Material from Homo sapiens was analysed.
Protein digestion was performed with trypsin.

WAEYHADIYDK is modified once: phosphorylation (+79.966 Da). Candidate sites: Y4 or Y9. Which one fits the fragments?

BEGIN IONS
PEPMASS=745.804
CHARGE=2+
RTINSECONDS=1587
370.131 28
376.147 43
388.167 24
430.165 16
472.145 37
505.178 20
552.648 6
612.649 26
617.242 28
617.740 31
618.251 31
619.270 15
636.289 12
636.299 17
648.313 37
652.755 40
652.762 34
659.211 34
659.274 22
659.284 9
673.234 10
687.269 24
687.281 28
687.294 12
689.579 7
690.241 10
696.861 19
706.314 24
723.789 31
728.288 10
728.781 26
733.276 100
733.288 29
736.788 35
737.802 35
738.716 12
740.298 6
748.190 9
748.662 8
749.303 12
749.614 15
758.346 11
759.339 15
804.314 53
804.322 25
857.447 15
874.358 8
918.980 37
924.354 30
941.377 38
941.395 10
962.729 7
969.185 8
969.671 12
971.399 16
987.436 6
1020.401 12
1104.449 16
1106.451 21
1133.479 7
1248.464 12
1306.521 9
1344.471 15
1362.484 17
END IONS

The site turns out to be Y9: WAEYHADIY(ph)DK. A fit to y5 at 733.276, y6 at 804.314 and y7 at 941.377 is obtained with Y9 and not with Y4.

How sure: 0.99
Assigned peaks: {"472.145": "internal DIY(ph)", "505.178": "y3", "617.242": "y9(2+)", "617.740": "y9(2+) 13C", "618.251": "y4", "652.762": "y10(2+)", "687.294": "b5", "733.276": "y5", "736.788": "p-H2O(2+)", "804.314": "y6", "924.354": "y7-NH3", "941.377": "y7", "1104.449": "y8", "1344.471": "b10"}